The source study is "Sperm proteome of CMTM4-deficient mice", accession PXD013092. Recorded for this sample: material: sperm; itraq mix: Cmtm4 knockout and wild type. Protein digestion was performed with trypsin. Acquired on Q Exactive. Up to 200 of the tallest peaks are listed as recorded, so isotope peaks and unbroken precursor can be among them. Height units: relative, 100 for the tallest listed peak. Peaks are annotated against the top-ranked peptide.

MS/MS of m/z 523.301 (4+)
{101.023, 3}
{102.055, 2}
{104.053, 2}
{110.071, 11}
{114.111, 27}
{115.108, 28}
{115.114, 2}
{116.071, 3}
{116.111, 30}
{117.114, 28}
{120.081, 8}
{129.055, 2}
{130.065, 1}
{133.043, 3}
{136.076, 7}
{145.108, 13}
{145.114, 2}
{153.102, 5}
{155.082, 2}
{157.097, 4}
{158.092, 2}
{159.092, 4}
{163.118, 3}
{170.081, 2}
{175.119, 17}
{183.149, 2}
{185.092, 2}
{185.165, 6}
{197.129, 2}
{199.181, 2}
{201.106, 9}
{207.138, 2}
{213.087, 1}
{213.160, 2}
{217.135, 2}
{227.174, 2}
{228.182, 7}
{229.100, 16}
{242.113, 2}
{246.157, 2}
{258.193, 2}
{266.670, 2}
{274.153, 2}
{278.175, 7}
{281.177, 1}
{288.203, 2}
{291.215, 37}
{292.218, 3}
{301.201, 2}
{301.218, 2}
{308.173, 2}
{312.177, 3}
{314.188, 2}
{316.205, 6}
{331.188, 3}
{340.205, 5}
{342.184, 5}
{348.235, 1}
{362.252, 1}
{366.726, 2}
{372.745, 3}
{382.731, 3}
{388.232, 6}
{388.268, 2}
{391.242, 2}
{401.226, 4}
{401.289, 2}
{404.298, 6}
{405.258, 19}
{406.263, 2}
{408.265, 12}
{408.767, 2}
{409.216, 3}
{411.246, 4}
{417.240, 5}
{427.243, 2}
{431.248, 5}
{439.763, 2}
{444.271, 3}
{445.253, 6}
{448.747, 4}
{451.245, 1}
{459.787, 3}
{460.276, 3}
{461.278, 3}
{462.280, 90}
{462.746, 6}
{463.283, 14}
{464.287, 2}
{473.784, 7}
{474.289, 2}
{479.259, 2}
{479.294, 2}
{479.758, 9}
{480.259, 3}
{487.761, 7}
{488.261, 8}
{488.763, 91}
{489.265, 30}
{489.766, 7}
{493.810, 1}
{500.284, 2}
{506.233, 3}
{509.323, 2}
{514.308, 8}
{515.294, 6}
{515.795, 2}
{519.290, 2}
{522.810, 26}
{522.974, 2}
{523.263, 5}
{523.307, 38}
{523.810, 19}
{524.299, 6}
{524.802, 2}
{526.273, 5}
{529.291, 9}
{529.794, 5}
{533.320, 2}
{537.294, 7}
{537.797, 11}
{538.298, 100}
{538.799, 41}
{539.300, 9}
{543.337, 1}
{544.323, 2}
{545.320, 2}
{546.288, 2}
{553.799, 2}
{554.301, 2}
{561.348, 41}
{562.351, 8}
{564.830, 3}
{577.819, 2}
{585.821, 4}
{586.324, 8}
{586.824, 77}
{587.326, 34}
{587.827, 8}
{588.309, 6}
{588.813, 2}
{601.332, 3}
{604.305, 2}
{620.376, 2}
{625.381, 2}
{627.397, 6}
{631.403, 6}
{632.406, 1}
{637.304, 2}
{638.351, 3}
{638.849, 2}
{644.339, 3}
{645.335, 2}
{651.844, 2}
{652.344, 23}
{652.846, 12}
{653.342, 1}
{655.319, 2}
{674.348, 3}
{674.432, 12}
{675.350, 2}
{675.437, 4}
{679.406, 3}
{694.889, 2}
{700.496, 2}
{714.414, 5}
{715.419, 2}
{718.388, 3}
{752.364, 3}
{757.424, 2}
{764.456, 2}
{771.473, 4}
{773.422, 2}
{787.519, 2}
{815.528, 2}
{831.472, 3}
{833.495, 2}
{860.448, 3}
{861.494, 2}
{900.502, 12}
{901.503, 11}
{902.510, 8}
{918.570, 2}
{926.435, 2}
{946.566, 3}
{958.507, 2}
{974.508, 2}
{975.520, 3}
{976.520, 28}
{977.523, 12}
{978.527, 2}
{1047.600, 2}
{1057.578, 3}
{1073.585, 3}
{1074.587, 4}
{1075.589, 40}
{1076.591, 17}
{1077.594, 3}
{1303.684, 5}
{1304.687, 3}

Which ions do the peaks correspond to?
y1+ +K(itraq4) at 291.22, y2+ +N at 405.26, y3+ +G at 462.28, y4+ +V at 561.35, y4++ at 281.18, y5+ +L at 674.43, y6+ +I at 787.52, y7++ +M at 459.79, b3+ +(itraq4)-VK(itraq4)D at 631.40, b3++ at 316.21, b4++ +T at 366.73, b5+ +E at 861.49, b5++ at 431.25, b6+ +D at 976.52, b6++ at 488.76, b7+ +V at 1075.59, b7++ at 538.30, b8++ +P at 586.82, b9+ +M at 1303.68, b9++ at 652.34, b14++ at 900.50, y2-NH3+ at 388.23, y3-H2O+ at 444.27, y3-NH3+ at 445.25, y4-H2O+ at 543.34, y4-NH3+ at 544.32, b6-H2O+ at 958.51, b6-H2O++ at 479.76, b7-H2O+ at 1057.58, b7-H2O++ at 529.29, b8-H2O++ at 577.82, a5+ at 833.50, a7+ at 1047.60, prec++++ at 523.31, int(VG) at 157.10, int(LV-CO) at 185.17, int(VP) at 197.13, int(IL-CO) at 199.18, int(PM-CO) at 201.11, int(LV) at 213.16, int(IL) at 227.17, int(PM) at 229.10, int(PMI) at 342.18, imm E at 102.06, imm M at 104.05, cleaved tag at 145.11, tag reporter at 114.11, tag reporter at 115.11, tag reporter at 115.11, tag reporter at 116.11, tag reporter at 117.11, y1+ iso1 at 292.22, y2+ iso1 at 406.26, y3+ iso1 at 463.28, y3+ iso2 at 464.29, b6-H2O++ iso1 at 480.26, b6++ iso1 at 489.27, b6++ iso2 at 489.77, b7-H2O++ iso1 at 529.79, b7++ iso1 at 538.80, b7++ iso2 at 539.30, y4+ iso1 at 562.35, b8++ iso1 at 587.33, b8++ iso2 at 587.83, b3+ iso1 at 632.41, b9++ iso1 at 652.85, b9++ iso2 at 653.34, y5+ iso1 at 675.44, b6+ iso1 at 977.52, b6+ iso2 at 978.53, b7+ iso1 at 1076.59, b7+ iso2 at 1077.59, b9+ iso1 at 1304.69

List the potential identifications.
{"(itraq4)-VK(itraq4)DTEDVPMILVGNK(itraq4)": 0.99}

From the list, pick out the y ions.
y1, y2, y3, y4, y5, y6 and y7.

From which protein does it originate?
Ras-related protein Rap-1A (Rap1a, P62835), residues 103 to 117; it is shared, with other genes numbering 1.

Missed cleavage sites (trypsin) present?
Missed after K2; count 1.

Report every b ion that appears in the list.
b3, b4, b5, b6, b7, b8, b9 and b14.